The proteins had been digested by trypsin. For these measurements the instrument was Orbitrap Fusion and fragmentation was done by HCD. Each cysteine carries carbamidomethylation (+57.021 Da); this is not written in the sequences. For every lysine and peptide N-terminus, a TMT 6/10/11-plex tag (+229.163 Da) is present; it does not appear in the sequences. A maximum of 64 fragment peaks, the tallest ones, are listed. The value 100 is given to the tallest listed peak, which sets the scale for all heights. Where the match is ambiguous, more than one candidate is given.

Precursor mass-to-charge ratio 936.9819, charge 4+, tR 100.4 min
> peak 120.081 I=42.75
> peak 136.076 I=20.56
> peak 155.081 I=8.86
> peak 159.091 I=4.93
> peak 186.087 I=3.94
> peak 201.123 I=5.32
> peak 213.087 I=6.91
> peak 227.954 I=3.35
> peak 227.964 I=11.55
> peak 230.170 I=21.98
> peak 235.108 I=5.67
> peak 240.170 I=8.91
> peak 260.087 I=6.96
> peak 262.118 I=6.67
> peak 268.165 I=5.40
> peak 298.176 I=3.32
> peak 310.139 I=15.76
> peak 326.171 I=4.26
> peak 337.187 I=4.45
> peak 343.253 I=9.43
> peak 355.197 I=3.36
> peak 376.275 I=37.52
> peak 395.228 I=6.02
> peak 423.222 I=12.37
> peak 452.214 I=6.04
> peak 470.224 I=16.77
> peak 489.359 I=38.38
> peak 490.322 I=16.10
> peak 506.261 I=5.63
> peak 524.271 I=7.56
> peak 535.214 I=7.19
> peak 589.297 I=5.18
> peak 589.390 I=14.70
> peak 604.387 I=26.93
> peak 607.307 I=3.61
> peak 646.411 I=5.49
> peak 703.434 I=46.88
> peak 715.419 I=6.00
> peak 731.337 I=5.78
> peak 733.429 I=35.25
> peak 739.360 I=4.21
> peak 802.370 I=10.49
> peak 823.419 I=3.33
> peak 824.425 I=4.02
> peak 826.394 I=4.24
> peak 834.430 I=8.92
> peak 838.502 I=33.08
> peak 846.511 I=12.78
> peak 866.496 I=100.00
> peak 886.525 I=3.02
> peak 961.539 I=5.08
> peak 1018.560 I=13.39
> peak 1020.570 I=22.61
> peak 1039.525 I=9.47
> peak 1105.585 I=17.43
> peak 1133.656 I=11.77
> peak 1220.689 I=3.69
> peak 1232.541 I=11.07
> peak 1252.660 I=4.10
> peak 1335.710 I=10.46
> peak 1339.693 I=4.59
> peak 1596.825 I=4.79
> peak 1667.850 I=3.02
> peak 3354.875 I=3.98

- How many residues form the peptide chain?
  The peptide has 31 residues.

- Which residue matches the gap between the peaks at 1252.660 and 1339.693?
  Gap 87.033: serine (S), residue mass 87.032.

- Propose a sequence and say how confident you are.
  LFVGGYPGISDFNAPPDLTTNSFSGDIEDLK (confidence 99%)

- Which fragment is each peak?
  - 120.081: Imm-F
- 136.076: Imm-Y
- 155.081: int. PG
- 186.087: int. NA
- 201.123: int. IS
- 213.087: int. PD
- 230.170: intact tag
- 235.108: int. SF
- 260.087: int. SGD
- 262.118: int. FN
- 268.165: int. PGI
- 310.139: int. PPD
- 326.171: int. PDL
- 343.253: b1
- 355.197: int. PGIS
- 376.275: y1
- 423.222: int. PPDL
- 470.224: int. PGISD
- 489.359: y2
- 490.322: b2
- 524.271: int. PPDLT
- 589.390: b3
- 604.387: y3
- 646.411: b4
- 703.434: b5
- 715.419: y4-H2O
- 733.429: y4
- 838.502: a6
- 846.511: y5
- 866.496: b6
- 961.539: y6
- 1018.560: y7
- 1020.570: b8
- 1039.525: y17²⁺
- 1105.585: y8
- 1133.656: b9
- 1220.689: b10
- 1252.660: y9
- 1335.710: b11
- 1339.693: y10
- 1596.825: b13
- 1667.850: b14

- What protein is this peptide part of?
  Laminin subunit alpha (LanA, Q00174), residues 2812 to 2842; it is shared, with other genes numbering 1.

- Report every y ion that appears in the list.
  y1, y2, y3, y4, y5, y6, y7, y8, y9, y10 and y17.

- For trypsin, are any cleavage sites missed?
  None present.